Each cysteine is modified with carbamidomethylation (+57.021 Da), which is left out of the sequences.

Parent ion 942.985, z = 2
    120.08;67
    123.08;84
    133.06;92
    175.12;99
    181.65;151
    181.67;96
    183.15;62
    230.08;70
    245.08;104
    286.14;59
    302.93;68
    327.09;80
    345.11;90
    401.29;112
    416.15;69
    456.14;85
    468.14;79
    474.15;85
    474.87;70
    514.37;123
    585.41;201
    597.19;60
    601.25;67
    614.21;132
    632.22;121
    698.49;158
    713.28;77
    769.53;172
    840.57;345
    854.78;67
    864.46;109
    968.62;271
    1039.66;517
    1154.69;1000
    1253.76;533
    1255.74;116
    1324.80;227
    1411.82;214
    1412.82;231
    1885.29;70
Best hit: GGDDESAVDAQAALALLLR
Match confidence: 99%
PTMs: none | Chemical formula: C79H133N23O30 | Theoretical neutral mass: 1883.9589 Da | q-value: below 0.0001 | Species: Mycobacterium tuberculosis | Observed mass: 1883.955 Da
Ion assignments: 175.12 -> y1, 230.08 -> b3, 245.08 -> int DE, 286.14 -> int AVD, 327.09 -> b4-18, 345.11 -> b4, 401.29 -> y3, 456.14 -> b5-18, 474.15 -> b5, 514.37 -> y4, 585.41 -> y5, 614.21 -> b7-18, 632.22 -> b7, 698.49 -> y6, 713.28 -> b8-18, 769.53 -> y7, 840.57 -> y8, 968.62 -> y9, 1039.66 -> y10, 1154.69 -> y11, 1253.76 -> y12, 1324.80 -> y13, 1411.82 -> y14, 1412.82 -> y14 M+1

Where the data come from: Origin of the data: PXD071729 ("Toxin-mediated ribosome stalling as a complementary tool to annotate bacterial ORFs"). Material from Mycobacterium tuberculosis H37Rv was analysed. The sample was digested using trypsin. Recorded on Orbitrap Eclipse.